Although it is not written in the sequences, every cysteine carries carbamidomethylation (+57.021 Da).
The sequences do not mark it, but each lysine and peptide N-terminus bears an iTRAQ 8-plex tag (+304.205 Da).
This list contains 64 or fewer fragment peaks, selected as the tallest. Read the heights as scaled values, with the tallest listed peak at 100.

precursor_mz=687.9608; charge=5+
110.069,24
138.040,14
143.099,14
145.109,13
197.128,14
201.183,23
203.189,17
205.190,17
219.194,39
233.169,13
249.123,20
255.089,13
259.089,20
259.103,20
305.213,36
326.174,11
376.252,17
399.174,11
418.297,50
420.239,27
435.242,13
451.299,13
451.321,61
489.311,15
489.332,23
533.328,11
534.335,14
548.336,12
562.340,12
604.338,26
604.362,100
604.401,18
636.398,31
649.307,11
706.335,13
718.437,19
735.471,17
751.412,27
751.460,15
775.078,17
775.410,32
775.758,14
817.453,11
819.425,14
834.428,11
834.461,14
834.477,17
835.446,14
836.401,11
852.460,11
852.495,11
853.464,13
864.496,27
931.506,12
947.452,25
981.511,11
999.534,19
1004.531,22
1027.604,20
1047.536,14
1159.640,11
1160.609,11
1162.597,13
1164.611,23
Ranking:
1. IADFTFIPVEHGEGLQ[+0.9840]VLHYEVGQK (confidence 55%)
2. IADFTFIPVEHGEGLQVLHYEVGQK with an M+1 precursor (confidence 25%)
Precursor neutral mass: 3434.768 Da
Identified fragments, taking the likeliest candidate: {"b3": 604.36, "y1": 451.32, "b1": 418.30, "cleaved tag": 305.21, "y18(3+)": 775.41, "y3": 636.40, "y5": 864.50, "immonium H": 110.07, "y7": 1164.61, "b2": 489.33, "b6": 999.53, "y4-NH3": 718.44, "y4": 735.47, "b5-H2O": 834.46, "y18(2+)": 1162.60, "y2-NH3": 562.34, "y14(2+)": 931.51}

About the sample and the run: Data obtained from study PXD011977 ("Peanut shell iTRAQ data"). The sample is from Arachis hypogaea. Experimental condition: run type: fraction series; material: shell; extract: high-pH reversed-phase peptide fraction; itraq channels: mixed treatment conditions. Digestion: trypsin. The measurements were made on TripleTOF 5600.